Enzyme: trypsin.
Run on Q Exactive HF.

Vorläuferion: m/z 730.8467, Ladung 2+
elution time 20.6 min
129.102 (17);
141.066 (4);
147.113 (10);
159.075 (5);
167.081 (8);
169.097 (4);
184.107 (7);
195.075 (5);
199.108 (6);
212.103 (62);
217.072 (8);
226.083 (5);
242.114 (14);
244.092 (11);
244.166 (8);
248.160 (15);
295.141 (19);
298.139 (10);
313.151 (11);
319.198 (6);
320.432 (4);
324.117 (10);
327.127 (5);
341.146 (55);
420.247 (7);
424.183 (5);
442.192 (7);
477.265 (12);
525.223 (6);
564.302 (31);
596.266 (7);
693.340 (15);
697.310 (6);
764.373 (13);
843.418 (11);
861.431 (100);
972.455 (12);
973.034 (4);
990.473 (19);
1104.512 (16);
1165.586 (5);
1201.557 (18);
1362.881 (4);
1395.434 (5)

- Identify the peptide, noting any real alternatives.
  ASTPNEPAESGTATK
Confidence: secure, 99%

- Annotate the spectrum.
  129.102 is y1-18 | 141.066 is b2-18 | 147.113 is y1 | 159.075 is b2 | 169.097 is internal-PA | 184.107 is internal-PN-28 | 199.108 is internal-TP | 212.103 is internal-PN | 226.083 is internal-NE-18 | 242.114 is b3-18 | 244.092 is internal-NE | 248.160 is y2 | 295.141 is internal-TPN-18 | 298.139 is internal-EPA | 313.151 is internal-TPN | 319.198 is y3 | 341.146 is internal-PNE | 420.247 is y4 | 442.192 is internal-TPNE | 477.265 is y5 | 564.302 is y6 | 693.340 is y7 | 697.310 is b7 | 764.373 is y8 | 843.418 is y9-18 | 861.431 is y9 | 972.455 is y10-18 | 990.473 is y10 | 1104.512 is y11 | 1201.557 is y12